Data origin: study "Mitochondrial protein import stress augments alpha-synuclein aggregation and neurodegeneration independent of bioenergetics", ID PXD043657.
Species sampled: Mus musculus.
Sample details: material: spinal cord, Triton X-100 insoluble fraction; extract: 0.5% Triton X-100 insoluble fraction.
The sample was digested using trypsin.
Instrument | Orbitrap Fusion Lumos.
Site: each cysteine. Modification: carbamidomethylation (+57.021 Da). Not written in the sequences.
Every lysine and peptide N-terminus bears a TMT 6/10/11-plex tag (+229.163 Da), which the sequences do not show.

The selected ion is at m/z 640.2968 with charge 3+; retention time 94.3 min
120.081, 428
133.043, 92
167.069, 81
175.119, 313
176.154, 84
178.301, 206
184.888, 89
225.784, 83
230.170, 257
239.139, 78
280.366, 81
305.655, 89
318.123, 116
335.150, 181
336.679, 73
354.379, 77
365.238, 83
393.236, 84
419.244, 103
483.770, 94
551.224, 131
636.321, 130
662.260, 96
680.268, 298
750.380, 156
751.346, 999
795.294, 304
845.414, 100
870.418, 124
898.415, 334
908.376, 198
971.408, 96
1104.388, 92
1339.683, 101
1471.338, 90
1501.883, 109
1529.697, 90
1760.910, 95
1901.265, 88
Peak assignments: 175.119: y1 | 335.150: y2 | 551.224: y4 | 680.268: y5 | 795.294: y6 | 908.376: y7 | 393.236: b1 | 636.321: b3 | 751.346: b4 | 898.415: b5 | 318.123: y2-NH3 | 662.260: y5-H2O | 365.238: a1 | 870.418: a5 | 120.081: immonium F | 133.043: immonium C(cam) | 230.170: whole tag
Putative IDs:
- YQDDFLLDESECR [firm, 99%]
Modified residues: only the fixed ones; Molecular formula: C79[13C]4H124N19[15N]O30S; Matched intensity: 66%; Bond coverage: 10 of 12; Residues the ladder does not order: Q2-D3, S10-E11